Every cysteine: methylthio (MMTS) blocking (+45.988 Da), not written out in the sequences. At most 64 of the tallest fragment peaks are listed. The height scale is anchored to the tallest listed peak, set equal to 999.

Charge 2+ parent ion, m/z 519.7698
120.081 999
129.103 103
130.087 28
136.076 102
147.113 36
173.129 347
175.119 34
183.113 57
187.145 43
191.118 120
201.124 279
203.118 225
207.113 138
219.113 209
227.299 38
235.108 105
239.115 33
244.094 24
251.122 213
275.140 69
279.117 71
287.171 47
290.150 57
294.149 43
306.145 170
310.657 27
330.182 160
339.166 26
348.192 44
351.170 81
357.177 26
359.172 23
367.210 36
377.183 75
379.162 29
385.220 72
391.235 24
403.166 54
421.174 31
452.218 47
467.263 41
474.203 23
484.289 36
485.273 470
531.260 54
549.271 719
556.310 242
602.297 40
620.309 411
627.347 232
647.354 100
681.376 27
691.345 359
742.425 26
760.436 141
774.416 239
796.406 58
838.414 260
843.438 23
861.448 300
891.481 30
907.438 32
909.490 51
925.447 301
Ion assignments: {"147.113": "y1+", "294.149": "y2+", "351.170": "y3+", "452.218": "y4+", "549.271": "y5+", "275.140": "y5++", "620.309": "y6+", "310.657": "y6++", "691.345": "y7+", "838.414": "y8+", "925.447": "y9+", "201.124": "b2+", "348.192": "b3+", "129.103": "y1-H2O+", "130.087": "y1-NH3+", "287.171": "y3-CH4SO+", "485.273": "y5-CH4SO+", "531.260": "y5-H2O+", "556.310": "y6-CH4SO+", "602.297": "y6-H2O+", "627.347": "y7-CH4SO+", "774.416": "y8-CH4SO+", "861.448": "y9-CH4SO+", "907.438": "y9-H2O+", "183.113": "b2-H2O+", "330.182": "b3-H2O+", "173.129": "a2+", "191.118": "internal FA-CO", "207.113": "internal SF-CO", "219.113": "internal FA", "235.108": "internal SF", "290.150": "internal FAA", "306.145": "internal SFA", "377.183": "internal SFAA", "403.166": "internal PTGM[+15.9949]", "120.081": "Imm-F"}
Leading candidate: ISFAAPTGM[+15.9949]K [0.99]
Mods: oxidation on M9
Chemical formula: C46H75N11O14S
Error: +3.3 ppm
Matched intensity: 81%
Observed mass: 1037.525 Da
Residues whose order the peaks leave open: none

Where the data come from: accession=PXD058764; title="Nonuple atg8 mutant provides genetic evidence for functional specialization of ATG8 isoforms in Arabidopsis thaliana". The sample was sourced from Arabidopsis thaliana. Recorded for this sample: strain: Col-0; material: seedlings, 7-day-old; extract: streptavidin pull-down of biotinylated proteins, on-bead trypsin digest. The proteins underwent trypsin digestion. Fragmentation was carried out by HCD, with Orbitrap Exploris 480 as the instrument.